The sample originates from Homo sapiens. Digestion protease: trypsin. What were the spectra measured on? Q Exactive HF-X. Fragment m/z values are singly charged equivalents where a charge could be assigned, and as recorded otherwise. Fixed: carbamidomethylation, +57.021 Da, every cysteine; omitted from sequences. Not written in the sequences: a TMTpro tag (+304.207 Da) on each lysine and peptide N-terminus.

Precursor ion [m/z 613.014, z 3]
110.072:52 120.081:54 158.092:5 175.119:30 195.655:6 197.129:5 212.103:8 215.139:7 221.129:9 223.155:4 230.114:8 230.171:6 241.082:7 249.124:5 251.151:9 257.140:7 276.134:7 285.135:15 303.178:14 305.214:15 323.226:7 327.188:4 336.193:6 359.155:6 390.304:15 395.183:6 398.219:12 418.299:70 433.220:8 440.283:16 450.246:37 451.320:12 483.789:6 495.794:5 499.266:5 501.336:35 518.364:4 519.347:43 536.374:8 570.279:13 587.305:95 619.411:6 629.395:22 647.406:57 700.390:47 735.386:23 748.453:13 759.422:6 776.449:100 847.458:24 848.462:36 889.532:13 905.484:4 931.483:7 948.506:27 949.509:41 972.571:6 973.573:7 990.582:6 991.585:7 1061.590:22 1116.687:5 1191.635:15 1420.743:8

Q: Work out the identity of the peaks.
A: 110.072 (imm(H)) | 120.081 (imm(F)) | 158.092 (y1-17) | 175.119 (y1) | 197.129 (internal LT-18) | 212.103 (internal TQ-18) | 215.139 (internal LT) | 221.129 (internal TF-28) | 223.155 (internal LH-28) | 230.114 (internal TQ) | 249.124 (internal TF) | 251.151 (internal LH) | 257.140 (internal HF-28) | 276.134 (internal FQ) | 285.135 (internal HF) | 303.178 (y2) | 305.214 (tag ion) | 359.155 (internal TQE) | 390.304 (a1) | 398.219 (internal FLH) | 418.299 (b1) | 433.220 (y3-17) | 450.246 (y3) | 499.266 (internal TFLH) | 501.336 (b2-18) | 519.347 (b2) | 570.279 (y4-17) | 587.305 (y4) | 619.411 (a3) | 629.395 (b3-18) | 647.406 (b3) | 700.390 (y5) | 748.453 (a4) | 759.422 (b4-17) | 776.449 (b4) | 847.458 (y6) | 889.532 (b5) | 931.483 (y7-17) | 948.506 (y7) | 972.571 (b6-18) | 973.573 (b6-18 13C) | 990.582 (b6) | 991.585 (b6 13C) | 1061.590 (y8)

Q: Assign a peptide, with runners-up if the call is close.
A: ITQELTFLHFQR, high

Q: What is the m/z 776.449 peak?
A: m/z 776.449 corresponds to b4, i.e. the first 4 residues (ITQE), charge 1+.

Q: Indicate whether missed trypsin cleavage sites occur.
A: There are none.